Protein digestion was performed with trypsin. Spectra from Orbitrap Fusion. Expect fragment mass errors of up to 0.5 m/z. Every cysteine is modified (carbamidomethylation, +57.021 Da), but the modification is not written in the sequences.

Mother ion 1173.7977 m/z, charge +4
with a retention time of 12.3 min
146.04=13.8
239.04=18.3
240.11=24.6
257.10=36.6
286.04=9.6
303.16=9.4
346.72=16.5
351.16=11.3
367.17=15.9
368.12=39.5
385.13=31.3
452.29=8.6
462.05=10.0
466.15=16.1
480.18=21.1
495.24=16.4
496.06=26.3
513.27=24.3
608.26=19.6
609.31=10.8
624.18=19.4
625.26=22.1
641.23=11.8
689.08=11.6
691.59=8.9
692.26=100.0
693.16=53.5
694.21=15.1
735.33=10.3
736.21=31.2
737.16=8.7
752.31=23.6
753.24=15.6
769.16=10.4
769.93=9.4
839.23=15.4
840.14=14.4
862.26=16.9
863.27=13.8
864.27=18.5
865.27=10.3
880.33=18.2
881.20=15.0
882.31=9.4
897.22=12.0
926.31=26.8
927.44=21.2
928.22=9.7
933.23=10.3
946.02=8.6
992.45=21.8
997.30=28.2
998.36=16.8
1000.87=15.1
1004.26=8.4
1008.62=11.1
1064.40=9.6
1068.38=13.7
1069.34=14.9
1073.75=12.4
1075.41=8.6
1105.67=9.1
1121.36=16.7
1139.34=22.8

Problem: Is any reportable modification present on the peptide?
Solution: Yes, it carries oxidation on M33.

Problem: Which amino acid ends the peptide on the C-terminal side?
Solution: Arginine, symbol R.

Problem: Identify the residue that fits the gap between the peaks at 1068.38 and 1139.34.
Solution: Gap 70.96: alanine (A), residue mass 71.04.

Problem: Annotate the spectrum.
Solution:
ion	m/z
b2	239.04
y2-NH3	286.04
y2	303.16
y5^2+	346.72
b3	367.17
y3	466.15
b4	480.18
b5	608.26
y5	692.26
y5 iso1	693.16
b6	736.21
b6 iso1	737.16
y6	839.23
b7	864.27
b7 iso1	865.27
y7	926.31
b8	992.45
y8	997.30
y8 iso1	998.36
y9	1068.38
y10	1139.34

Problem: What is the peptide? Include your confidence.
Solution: HTQIQQQQQQQQQQQQQQQQQQQQQQQQAAASM(+15.99)PEYQR, 0.99